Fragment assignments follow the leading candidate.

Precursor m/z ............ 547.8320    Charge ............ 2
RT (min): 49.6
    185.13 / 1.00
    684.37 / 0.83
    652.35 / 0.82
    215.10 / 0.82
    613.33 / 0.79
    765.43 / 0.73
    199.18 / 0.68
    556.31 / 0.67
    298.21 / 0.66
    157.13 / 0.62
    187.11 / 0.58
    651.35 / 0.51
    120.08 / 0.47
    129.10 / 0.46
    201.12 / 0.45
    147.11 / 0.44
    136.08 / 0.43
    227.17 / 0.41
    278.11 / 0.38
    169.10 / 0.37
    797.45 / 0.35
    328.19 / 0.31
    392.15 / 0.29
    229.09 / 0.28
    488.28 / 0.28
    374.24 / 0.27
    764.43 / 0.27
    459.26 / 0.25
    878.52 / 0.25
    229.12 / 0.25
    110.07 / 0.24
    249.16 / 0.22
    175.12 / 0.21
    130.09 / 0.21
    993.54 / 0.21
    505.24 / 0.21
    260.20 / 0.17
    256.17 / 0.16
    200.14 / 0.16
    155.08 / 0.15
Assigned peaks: {"y1": 147.11, "y5": 459.26, "y6": 556.31, "y7": 613.33, "y8": 684.37, "y9": 797.45, "b2": 185.13, "b3": 298.21, "y1-H2O": 129.10, "y1-NH3": 130.09, "y2-NH3": 187.11, "a2": 157.13}
Sequence: ALLLAGPPGTGK - 99%
Modifications: none | Elemental formula: C50H87N13O14 | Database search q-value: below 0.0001 | Observed mass: 1093.649 Da | Order taken from the database: A1-L2, P8-G11

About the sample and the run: The biological source of the sample is Drosophila melanogaster. Digestion protease: trypsin. Mass spectrometer Q Exactive, fragmentation HCD.